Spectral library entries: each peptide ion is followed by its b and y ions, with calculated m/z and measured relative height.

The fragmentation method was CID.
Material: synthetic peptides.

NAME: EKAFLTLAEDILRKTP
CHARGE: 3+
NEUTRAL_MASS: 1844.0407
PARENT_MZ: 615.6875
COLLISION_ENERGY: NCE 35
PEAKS
217.118 : 3.00 [y2]
258.145 : 1.00 [b2]
329.182 : 2.00 [b3]
364.245 : 10.00 [y6++]
421.758 : 2.00 [y7++]
486.280 : 1.00 [y8++]
501.314 : 2.00 [y4]
502.277 : 1.00 [b9++]
521.798 : 7.00 [y9++]
559.790 : 3.00 [b10++]
578.340 : 10.00 [y10++]
589.334 : 3.00 [b5]
628.864 : 23.00 [y11++]
685.406 : 17.00 [y12++]
727.482 : 4.00 [y6]
750.925 : 2.00 [b13++]
758.940 : 32.01 [y13++]
794.459 : 100.00 [y14++]
814.972 : 8.00 [b14++]
842.509 : 2.00 [y7]
865.496 : 13.00 [b15++]

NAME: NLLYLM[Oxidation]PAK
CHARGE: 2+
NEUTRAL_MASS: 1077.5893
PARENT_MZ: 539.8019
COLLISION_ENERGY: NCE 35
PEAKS
228.134 : 25.00 [b2]
315.203 : 13.00 [y3]
341.218 : 48.00 [b3]
426.238 : 4.00 [y7++]
462.238 : 12.00 [y4]
482.780 : 3.00 [y8++]
504.282 : 18.01 [b4]
575.322 : 31.01 [y5]
617.366 : 8.00 [b5]
738.385 : 100.00 [y6]
764.401 : 11.00 [b6]
851.470 : 99.02 [y7]
932.491 : 5.00 [b8]

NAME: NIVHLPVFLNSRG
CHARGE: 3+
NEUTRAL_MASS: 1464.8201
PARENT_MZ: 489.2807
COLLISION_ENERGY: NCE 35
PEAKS
217.111 : 2.00 [y4++]
228.134 : 10.00 [b2]
273.653 : 14.00 [y5++]
289.176 : 1.00 [b5++]
319.172 : 13.00 [y3]
327.203 : 2.00 [b3]
337.703 : 4.00 [b6++]
347.188 : 40.99 [y6++]
387.237 : 12.00 [b7++]
396.722 : 3.00 [y7++]
433.215 : 100.00 [y4]
445.248 : 15.00 [y8++]
460.771 : 79.00 [b8++]
464.262 : 36.01 [b4]
501.790 : 3.00 [y9++]
517.313 : 75.98 [b9++]
546.299 : 36.01 [y5]
570.320 : 7.00 [y10++]
574.335 : 9.00 [b10++]
577.346 : 4.00 [b5]
617.851 : 3.00 [b11++]
619.854 : 91.99 [y11++]
674.398 : 4.00 [b6]
676.396 : 7.00 [y12++]
693.368 : 20.00 [y6]
695.901 : 7.00 [b12++]
773.467 : 28.00 [b7]
792.436 : 3.00 [y7]
889.489 : 2.00 [y8]
920.535 : 20.00 [b8]

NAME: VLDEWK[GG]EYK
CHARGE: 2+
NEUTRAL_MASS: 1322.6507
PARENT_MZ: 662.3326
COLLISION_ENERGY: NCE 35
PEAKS
213.160 : 10.00 [b2]
310.176 : 23.00 [y2]
328.187 : 13.00 [b3]
434.222 : 3.00 [y5++]
439.219 : 17.00 [y3]
457.229 : 8.00 [b4]
498.743 : 3.00 [y6++]
556.256 : 46.00 [y7++]
589.280 : 1.00 [b8++]
612.798 : 37.01 [y8++]
643.309 : 12.00 [b5]
681.357 : 37.99 [y4]
867.436 : 45.00 [y5]
885.446 : 18.99 [b6]
996.479 : 28.00 [y6]
1014.489 : 23.00 [b7]
1111.505 : 100.00 [y7]
1177.552 : 16.00 [b8]
1224.589 : 4.00 [y8]

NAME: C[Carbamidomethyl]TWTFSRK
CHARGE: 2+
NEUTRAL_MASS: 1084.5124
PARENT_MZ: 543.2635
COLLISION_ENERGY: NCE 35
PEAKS
262.086 : 32.25 [b2]
303.214 : 4.84 [y2]
390.246 : 22.58 [y3]
412.724 : 16.13 [y6++]
448.165 : 17.74 [b3]
463.248 : 16.13 [y7++]
470.211 : 12.90 [b7++]
537.314 : 46.78 [y4]
549.213 : 3.23 [b4]
638.362 : 91.94 [y5]
696.281 : 9.68 [b5]
824.441 : 100.00 [y6]
925.489 : 4.84 [y7]
939.414 : 14.51 [b7]

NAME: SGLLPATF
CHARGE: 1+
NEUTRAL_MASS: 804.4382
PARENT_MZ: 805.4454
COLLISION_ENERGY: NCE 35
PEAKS
267.134 : 7.00 [y2]
371.229 : 2.00 [b4]
435.224 : 100.00 [y4]
468.282 : 1.00 [b5]
539.319 : 8.00 [b6]
548.308 : 7.00 [y5]
640.366 : 34.01 [b7]